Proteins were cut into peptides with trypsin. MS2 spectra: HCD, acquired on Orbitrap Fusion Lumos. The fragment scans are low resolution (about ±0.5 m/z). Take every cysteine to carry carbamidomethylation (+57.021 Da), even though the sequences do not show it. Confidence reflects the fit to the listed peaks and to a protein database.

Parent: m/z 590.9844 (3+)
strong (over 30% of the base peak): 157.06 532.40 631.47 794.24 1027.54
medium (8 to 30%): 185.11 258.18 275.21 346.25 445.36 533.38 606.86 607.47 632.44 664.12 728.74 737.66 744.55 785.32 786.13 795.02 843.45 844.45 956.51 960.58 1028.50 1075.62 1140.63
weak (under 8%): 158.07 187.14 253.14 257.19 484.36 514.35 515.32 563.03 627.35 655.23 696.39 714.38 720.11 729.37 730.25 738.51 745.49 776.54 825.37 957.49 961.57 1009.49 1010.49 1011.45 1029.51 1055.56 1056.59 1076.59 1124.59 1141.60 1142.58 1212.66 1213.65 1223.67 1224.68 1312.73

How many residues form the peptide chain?
Number of residues: 16.

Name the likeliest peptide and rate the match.
AILFNHDSEIVSVAQK 99%

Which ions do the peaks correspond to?
y2 +QK = 275.21, y3 +A = 346.25, y5 +SV = 532.40, y6 +V = 631.47, y7 +I = 744.55, y9 +SE = 960.58, y10 +D = 1075.62, y11 +H = 1212.66, y11++ = 606.86, y13++ +FN = 737.66, y14++ +L = 794.24, b2 +AI = 185.11, b6 = 696.39, b9 +DSE = 1027.54, b10 +I = 1140.63, y2-H2O = 257.19, y2-NH3 = 258.18, b9-H2O = 1009.49, a2 = 157.06, y4 or b4 = 445.36, y12++ or b12++ = 664.12, y5 isotope = 533.38, y6 isotope = 632.44, y7 isotope = 745.49, y9 isotope = 961.57, b9 isotope = 1028.50, y10 isotope = 1076.59, b10 isotope = 1141.60, y11 isotope = 1213.65

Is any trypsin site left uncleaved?
No site was missed.